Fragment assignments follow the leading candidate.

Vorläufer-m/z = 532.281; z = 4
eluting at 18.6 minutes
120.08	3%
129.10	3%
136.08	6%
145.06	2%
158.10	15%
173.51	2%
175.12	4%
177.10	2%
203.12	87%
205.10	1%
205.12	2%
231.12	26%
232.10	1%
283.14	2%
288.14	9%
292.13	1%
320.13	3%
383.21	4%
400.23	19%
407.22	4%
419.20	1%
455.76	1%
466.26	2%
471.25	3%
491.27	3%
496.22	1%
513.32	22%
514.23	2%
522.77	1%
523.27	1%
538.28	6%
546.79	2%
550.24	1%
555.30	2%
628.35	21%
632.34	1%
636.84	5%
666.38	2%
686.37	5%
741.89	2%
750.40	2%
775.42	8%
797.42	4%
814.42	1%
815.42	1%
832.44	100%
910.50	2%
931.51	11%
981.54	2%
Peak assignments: [(136.08, "immonium Y"), (145.06, "b2"), (175.12, "y1"), (232.10, "b3"), (455.76, "y7++"), (491.27, "y8++"), (496.22, "b6-H2O"), (514.23, "b6"), (538.28, "y4"), (546.79, "y9-NH3++"), (555.30, "y9++"), (632.34, "y16+++"), (636.84, "y10++"), (666.38, "y5"), (686.37, "y11++"), (741.89, "y12-NH3++"), (750.40, "y12++"), (797.42, "y6"), (910.50, "y7"), (981.54, "y8")]
Proposed peptides:
* SGSPANLQVYQAIMKPHER (90%)
PTMs: none
Calculated monoisotopic mass: 2125.0739 Da
Intensity explained: 13%
Cleavages seen: 13 of 18
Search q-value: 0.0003
Protein: Serine hydroxymethyltransferase, cytosolic (SHM2, P37291)
Organism: Saccharomyces cerevisiae
Measured neutral mass: 2125.095 Da
Peptide ends: one end was not made by the enzyme
Residues the ladder does not order: S1-G2, P4-N6, P16-E18

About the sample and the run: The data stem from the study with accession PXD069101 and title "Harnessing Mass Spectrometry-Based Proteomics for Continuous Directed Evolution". The sample was obtained from Saccharomyces cerevisiae. Enzyme: trypsin. Fragmentation used: HCD.